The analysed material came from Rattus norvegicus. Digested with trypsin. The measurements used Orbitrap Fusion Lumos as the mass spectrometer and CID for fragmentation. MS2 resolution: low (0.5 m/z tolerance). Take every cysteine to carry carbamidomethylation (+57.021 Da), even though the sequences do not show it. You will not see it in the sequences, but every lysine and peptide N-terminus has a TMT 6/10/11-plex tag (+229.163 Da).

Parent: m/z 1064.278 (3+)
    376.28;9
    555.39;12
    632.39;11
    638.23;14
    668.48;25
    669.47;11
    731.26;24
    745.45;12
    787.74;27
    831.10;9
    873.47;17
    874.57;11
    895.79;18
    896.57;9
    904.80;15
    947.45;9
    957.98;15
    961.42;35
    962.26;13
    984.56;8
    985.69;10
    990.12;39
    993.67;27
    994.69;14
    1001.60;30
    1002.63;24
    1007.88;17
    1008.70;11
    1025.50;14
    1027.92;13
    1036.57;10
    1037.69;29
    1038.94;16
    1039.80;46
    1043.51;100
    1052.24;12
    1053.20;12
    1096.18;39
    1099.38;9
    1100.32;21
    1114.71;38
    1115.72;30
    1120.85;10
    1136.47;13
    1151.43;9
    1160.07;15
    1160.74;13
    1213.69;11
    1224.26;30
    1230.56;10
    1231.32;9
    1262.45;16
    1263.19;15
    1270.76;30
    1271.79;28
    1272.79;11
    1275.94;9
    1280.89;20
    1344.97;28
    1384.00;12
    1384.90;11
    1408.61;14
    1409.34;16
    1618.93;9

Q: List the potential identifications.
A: LLVIPIDGSHWLSM[+15.9949]LGVIQQLQQK
ID confidence: 99%

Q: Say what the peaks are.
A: 376.28 is y1 | 555.39 is b3 | 632.39 is y3 | 668.48 is b4 | 669.47 is b4 iso1 | 745.45 is y4 | 787.74 is b12²⁺ | 831.10 is b13²⁺ | 873.47 is y5 | 874.57 is y5 iso1 | 904.80 is b14²⁺ | 961.42 is b15²⁺ | 984.56 is y6-NH3 | 993.67 is b7 | 994.69 is b7 iso1 | 1001.60 is y6 | 1002.63 is y6 iso1 | 1027.92 is y15²⁺ | 1038.94 is b17²⁺ | 1114.71 is y7 | 1115.72 is y7 iso1 | 1213.69 is y8 or y19²⁺ | 1262.45 is y20²⁺ | 1270.76 is y9 | 1271.79 is y9 iso1 | 1384.00 is y10 | 1384.90 is y10 iso1 | 1408.61 is b23²⁺

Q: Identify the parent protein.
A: UDP-glucuronosyltransferase 1A1 (Ugt1a1, Q64550), residues 32 to 55.

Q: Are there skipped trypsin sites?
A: It has none.

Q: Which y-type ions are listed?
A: y1, y3, y4, y5, y6, y7, y9, y10, y15 and y20.

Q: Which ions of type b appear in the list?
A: b3, b4, b7, b12, b13, b14, b15, b17 and b23.